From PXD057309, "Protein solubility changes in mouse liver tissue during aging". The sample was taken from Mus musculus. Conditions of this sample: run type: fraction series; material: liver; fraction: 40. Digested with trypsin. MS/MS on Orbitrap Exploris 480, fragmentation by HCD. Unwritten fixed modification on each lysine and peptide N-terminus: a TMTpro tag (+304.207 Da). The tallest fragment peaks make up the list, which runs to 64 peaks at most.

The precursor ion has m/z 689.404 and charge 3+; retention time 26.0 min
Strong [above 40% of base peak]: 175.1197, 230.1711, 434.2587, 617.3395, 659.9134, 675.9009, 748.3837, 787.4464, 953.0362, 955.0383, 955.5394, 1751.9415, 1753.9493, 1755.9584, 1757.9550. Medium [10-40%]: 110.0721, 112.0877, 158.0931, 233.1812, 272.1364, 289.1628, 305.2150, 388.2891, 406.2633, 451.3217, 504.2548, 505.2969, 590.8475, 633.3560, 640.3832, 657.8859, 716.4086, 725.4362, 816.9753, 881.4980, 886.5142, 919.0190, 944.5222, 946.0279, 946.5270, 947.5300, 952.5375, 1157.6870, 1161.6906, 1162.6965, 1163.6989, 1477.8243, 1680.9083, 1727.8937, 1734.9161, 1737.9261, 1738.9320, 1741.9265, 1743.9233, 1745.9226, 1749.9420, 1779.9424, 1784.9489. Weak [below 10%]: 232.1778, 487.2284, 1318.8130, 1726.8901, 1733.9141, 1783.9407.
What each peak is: y1 175.1197, y2 289.1628, y4 504.2548, y5 617.3395, y6 716.4086, y7 787.4464, y8 886.5142, y9 1318.8130, y9++ 659.9134, y12++ 816.9753, b1 434.2587, b2 505.2969, b3 633.3560, b4 748.3837, b5++ 590.8475, b6++ 640.3832, b7++ 675.9009, b8++ 725.4362, y1-NH3 158.0931, y2-NH3 272.1364, y4-NH3 487.2284, a1 406.2633, Imm-R-NH3 112.0877, whole tag 305.2150
Proposed peptide: EAQDKVAVLSQNR
Conf.: confident, 99%
Lower-ranked matches: nothing close
Intensity explained: 42% | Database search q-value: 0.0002 | Precursor neutral mass: 2065.190 Da | Order not shown by the fragments: S10-Q11